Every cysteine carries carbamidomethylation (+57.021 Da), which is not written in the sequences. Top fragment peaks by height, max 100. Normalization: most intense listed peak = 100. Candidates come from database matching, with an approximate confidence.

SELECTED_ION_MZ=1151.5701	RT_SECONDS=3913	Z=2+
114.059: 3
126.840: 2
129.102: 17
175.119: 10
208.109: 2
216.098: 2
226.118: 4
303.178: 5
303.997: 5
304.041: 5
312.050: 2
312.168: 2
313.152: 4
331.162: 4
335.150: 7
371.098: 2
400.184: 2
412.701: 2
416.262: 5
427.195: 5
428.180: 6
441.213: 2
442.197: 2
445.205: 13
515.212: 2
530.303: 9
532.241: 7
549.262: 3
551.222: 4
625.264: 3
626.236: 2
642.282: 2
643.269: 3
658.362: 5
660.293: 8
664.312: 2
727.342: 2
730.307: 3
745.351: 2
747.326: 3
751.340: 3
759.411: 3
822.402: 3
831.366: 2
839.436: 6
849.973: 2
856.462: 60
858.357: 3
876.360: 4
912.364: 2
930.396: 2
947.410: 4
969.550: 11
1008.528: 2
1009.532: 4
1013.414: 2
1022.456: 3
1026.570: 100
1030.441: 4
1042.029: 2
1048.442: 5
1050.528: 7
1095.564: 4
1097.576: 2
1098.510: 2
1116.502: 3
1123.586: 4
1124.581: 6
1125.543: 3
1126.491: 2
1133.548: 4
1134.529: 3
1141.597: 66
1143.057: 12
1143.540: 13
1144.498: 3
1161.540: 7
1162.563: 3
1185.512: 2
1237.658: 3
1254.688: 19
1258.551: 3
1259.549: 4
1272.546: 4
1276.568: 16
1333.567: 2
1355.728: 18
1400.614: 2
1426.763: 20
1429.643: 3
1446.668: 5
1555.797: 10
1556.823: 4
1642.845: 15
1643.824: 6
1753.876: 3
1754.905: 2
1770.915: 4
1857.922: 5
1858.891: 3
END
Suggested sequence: SDKNSQSEATLN[Deamidated]GLPTQNLQR 0.99
Elemental formula: C93H156N30O38; Calculated monoisotopic mass: 2301.1197 Da; Mass error: +2.6 ppm; Share of listed intensity explained: 79%; From protein: Uncharacterized protein (HCBAA847_1925, A0AAI8MP10); Residues the ladder does not order: S1-D2
Interpreted peaks:
* 175.119 = y1
* 216.098 = internal SQ
* 303.178 = y2
* 313.152 = b3-18
* 331.162 = b3
* 416.262 = y3
* 427.195 = b4-18
* 428.180 = b4-17
* 441.213 = internal PTQN
* 445.205 = b4
* 515.212 = b5-17
* 530.303 = y4
* 532.241 = b5
* 642.282 = b6-18
* 643.269 = b6-17
* 658.362 = y5
* 660.293 = b6
* 730.307 = b7-17
* 747.326 = b7
* 759.411 = y6
* 839.436 = y7-17
* 856.462 = y7
* 858.357 = b8-18
* 876.360 = b8
* 947.410 = b9
* 969.550 = y8
* 1009.532 = y9-17
* 1026.570 = y9
* 1030.441 = b10-18
* 1042.029 = y19-17^2
* 1048.442 = b10
* 1050.528 = y19^2
* 1123.586 = y10-18
* 1124.581 = y10-17
* 1133.548 = a11
* 1141.597 = y10
* 1143.057 = prec-17^2
* 1143.540 = b11-18
* 1144.498 = b11-17
* 1161.540 = b11
* 1237.658 = y11-17
* 1254.688 = y11
* 1258.551 = b12-18
* 1259.549 = b12-17
* 1276.568 = b12
* 1355.728 = y12
* 1426.763 = y13
* 1429.643 = b14-17
* 1446.668 = b14
* 1555.797 = y14
* 1642.845 = y15
* 1753.876 = y16-17
* 1770.915 = y16
* 1857.922 = y17

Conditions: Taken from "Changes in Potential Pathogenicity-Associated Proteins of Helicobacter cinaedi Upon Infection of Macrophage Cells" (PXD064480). The sample derives from Helicobacter cinaedi CCUG 18818 = ATCC BAA-847. Sample details: strain: ATCC BAA-847. Digestion enzyme: trypsin. MS/MS acquired on Q Exactive HF.